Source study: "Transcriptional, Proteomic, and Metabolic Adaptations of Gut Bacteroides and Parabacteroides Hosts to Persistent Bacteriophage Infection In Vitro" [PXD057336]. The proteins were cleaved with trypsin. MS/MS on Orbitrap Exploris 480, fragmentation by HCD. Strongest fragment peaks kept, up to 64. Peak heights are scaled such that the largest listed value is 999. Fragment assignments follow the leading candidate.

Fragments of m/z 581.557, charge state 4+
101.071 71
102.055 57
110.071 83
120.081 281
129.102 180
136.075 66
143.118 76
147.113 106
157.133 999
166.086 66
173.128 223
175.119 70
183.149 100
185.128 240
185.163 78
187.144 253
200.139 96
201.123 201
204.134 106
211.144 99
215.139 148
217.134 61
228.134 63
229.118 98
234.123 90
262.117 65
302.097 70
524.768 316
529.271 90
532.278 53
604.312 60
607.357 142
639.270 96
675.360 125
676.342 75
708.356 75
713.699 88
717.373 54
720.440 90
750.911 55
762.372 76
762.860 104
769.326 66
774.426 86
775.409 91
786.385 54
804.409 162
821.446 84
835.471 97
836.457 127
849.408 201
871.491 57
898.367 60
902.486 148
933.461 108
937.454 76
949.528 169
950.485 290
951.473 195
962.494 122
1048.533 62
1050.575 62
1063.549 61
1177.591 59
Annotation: 147.11 is y1 +K, 607.36 is y5, 720.44 is y6 +I, 835.47 is y7 +D, 1063.55 is y9 +NN, 532.28 is y9^2, 1177.59 is y10 +N, 750.91 is y13^2 +PLL, 675.36 is y18^3, 713.70 is y19^3 +D, 185.13 is b2 +AI, 129.10 is y1-H2O, 157.13 is a2, 302.10 is internal-DDA, 110.07 is imm(H), 120.08 is imm(F)
Assignment: AIDDALHSPLLNNNDIFNAKK [99%]
Share of listed intensity explained: 34%
Bond coverage: 9 of 20
Stretches of unproven order: A1-I2, D4-S8, P9-L11, F17-K20